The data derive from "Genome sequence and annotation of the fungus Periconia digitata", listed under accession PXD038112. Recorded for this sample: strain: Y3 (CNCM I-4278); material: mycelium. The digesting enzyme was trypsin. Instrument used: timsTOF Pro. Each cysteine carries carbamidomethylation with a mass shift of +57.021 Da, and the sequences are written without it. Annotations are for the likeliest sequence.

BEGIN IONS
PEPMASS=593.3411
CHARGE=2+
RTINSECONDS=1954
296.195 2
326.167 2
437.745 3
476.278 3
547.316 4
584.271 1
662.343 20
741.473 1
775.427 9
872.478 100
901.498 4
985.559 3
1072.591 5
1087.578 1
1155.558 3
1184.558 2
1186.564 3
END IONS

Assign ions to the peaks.
- y4, 476.278
- y5, 547.316
- y6, 662.343
- y7, 775.427
- y8, 872.478
- y9, 985.559
- y10, 1072.591
- b3-H2O, 296.195
- internal-PID, 326.167

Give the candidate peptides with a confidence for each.
ISIPIDAITSR
Conf.: 99%

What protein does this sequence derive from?
PRA1 family protein (PDIGIT_LOCUS14943, A0A9W4UWP3), residues 4 to 14.

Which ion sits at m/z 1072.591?
The m/z 1072.591 peak is y10, meaning the last 10 residues (SIPIDAITSR), charge 1+.

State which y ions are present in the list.
y4, y5, y6, y7, y8, y9 and y10.

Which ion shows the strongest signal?
What appears at m/z 872.478 is y8, namely the last 8 residues (PIDAITSR), charge 1+.